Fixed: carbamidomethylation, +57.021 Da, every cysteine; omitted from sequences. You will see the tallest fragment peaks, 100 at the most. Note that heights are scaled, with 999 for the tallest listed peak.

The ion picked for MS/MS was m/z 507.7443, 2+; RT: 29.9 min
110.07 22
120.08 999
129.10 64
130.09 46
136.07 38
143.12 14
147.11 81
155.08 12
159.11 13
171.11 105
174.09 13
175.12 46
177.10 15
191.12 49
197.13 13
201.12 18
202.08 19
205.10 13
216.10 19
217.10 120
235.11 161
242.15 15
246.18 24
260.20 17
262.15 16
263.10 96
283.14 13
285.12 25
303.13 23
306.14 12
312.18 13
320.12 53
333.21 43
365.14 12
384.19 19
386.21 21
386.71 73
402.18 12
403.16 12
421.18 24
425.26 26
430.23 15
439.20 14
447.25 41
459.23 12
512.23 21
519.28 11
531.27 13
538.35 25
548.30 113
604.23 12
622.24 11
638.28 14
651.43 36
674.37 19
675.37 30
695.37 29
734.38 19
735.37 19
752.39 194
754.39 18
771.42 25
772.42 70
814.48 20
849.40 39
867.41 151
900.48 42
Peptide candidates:
1. FN[Deamidated]GFTNSVK [99%]
Modifications: deamidation on N2; Precursor mass error: -7.6 ppm; Explained intensity: 68%; Bonds covered: 8 of 8; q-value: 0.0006; Order taken from the database: none
Peak labels:
  147.11 y1
  246.18 y2
  333.21 y3
  447.25 y4
  548.30 y5
  695.37 y6
  752.39 y7
  867.41 y8
  263.10 b2
  320.12 b3
  129.10 y1-H2O
  130.09 y1-NH3
  430.23 y4-NH3
  531.27 y5-NH3
  734.38 y7-H2O
  735.37 y7-NH3
  849.40 y8-H2O
  235.11 a2
  174.09 NS-CO internal
  177.10 GF-CO internal
  202.08 NS internal
  205.10 GF internal
  216.10 TN internal
  285.12 TNS-H2O internal
  303.13 TNS internal
  306.14 GFT internal
  120.08 immonium F

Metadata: Enzyme used for proteolysis: trypsin. Fragment spectra were generated by HCD and measured on Orbitrap Exploris 480.